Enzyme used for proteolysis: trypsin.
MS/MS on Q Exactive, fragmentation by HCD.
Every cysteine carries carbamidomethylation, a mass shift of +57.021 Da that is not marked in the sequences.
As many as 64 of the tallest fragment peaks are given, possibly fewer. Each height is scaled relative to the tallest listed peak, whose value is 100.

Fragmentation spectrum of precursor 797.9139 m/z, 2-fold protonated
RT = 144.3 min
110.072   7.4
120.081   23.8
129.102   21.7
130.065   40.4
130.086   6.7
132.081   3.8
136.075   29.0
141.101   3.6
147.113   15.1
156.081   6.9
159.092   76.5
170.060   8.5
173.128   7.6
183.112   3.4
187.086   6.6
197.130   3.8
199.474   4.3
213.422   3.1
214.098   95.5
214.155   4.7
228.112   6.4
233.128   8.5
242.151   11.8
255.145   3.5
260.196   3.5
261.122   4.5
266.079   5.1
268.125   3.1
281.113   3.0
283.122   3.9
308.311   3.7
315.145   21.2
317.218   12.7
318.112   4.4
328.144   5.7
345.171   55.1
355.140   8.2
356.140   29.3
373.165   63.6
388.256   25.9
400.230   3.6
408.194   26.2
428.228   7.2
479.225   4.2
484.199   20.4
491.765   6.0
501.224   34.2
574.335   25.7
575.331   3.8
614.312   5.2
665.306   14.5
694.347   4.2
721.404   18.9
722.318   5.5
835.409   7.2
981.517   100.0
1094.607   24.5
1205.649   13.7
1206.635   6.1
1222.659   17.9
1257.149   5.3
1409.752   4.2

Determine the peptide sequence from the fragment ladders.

The uncharged mass of the precursor at m/z 797.9139 (2+) is 1593.813 Da.

y ions: C-terminus first, starting mass water plus a proton (19.018):
y1 147.113: +128.095 = K
y2 260.196: +113.083 = L/I
y3 317.218: +57.022 = G
y4 388.256: +71.038 = A
y5 574.335: +186.079 = W
y6 721.404: +147.069 = F
y8 981.517: +260.113 = a gap, perhaps L/I + M(+15.99), or P + Y
y9 1094.607: +113.090 = L/I
y10 1222.659: +128.052 = Q
From the final y ion to the full peptide (MH+): 372.16 = tentatively W + W

b fragments, read from the N-terminus, starting with one proton (1.007):
b2 373.165: +372.158 = tentatively W + W
b3 501.224: +128.059 = Q
b4 614.312: +113.088 = L/I

What the steps support is (372.158 Da)QL(260.113 Da)FWAGLK; they leave the rest open. Leu and Ile weigh the same, so both are written L.

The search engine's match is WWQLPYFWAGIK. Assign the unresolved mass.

WW weighs 372.159, for the gap of 372.158.
PY weighs 260.116, for the gap of 260.113.
Total: 1593.813 Da calculated, 1593.813 Da from the precursor.

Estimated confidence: very strong, 99%
Peaks accounted for: 120.081 is Imm-F, 129.102 is y1-H2O+, 130.086 is y1-NH3+, 136.075 is Imm-Y, 147.113 is y1+, 159.092 is Imm-W, 214.155 is internal-QL-CO, 233.128 is internal-PY-CO, 242.151 is internal-QL, 260.196 is y2+, 261.122 is internal-PY, 315.145 is internal-WQ, 317.218 is y3+, 345.171 is a2+, 373.165 is b2+, 388.256 is y4+, 408.194 is internal-PYF, 428.228 is internal-WQL, 484.199 is b3-NH3+, 501.224 is b3+, 574.335 is y5+, 614.312 is b4+, 665.306 is internal-PYFWA, 721.404 is y6+, 981.517 is y8+, 1094.607 is y9+, 1222.659 is y10+